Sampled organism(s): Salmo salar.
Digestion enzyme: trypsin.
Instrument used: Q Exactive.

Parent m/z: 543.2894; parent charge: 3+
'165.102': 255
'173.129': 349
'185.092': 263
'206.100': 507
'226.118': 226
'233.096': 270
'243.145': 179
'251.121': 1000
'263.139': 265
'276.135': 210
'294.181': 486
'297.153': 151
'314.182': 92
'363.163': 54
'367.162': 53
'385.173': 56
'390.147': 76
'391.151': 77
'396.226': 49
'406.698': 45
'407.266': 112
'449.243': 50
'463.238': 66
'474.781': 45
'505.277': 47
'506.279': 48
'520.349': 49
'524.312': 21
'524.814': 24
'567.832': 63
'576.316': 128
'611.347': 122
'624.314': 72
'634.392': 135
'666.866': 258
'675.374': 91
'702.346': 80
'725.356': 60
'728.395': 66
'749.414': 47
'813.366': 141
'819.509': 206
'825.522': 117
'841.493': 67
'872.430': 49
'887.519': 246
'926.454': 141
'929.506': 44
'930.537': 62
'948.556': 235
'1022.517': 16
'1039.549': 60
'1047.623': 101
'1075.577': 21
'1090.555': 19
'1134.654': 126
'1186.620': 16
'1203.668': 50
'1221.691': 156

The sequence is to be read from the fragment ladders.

The precursor sits at m/z 543.2894 with charge 3+, so the neutral mass is 1626.846 Da.

The y ladder begins at 19.018 (water plus a proton) and is read from the C-terminus:
y2 294.181: +275.163 = a gap that could be F + K
y3 407.266: +113.085 = L/I
y4 520.349: +113.083 = L/I
y5 634.392: +114.043 = N
y6 819.509: +185.117 = K(+57.02)
y7 948.556: +129.047 = E
y8 1047.623: +99.067 = V
y9 1134.654: +87.031 = S
y10 1221.691: +87.037 = S
Remaining mass between the last y ion and MH+: 406.16 = a stretch of undetermined residues

So far the sequence reads {406.16}SSVEK(cam)NLL{275.163}, with masses in place of the unread parts. Leu and Ile weigh the same, so both are written L.

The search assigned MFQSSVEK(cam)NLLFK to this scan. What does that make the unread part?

406.16 Da is MFQ, whose residues add up to 406.167.
275.163 Da is FK, whose residues add up to 275.163.
Peptide mass: 1626.844 Da (calculated).

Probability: 0.90
Peak labels:
294.181  y2
407.266  y3
520.349  y4
634.392  y5
819.509  y6
948.556  y7
474.781  y7^2
1047.623  y8
524.312  y8^2
1134.654  y9
567.832  y9^2
1221.691  y10
611.347  y10^2
675.374  y11^2
930.537  y7-18
1203.668  y10-18
666.866  y11-17^2
390.147  b3-17
251.121  a2
276.135  internal FQ
524.814  y8^2+i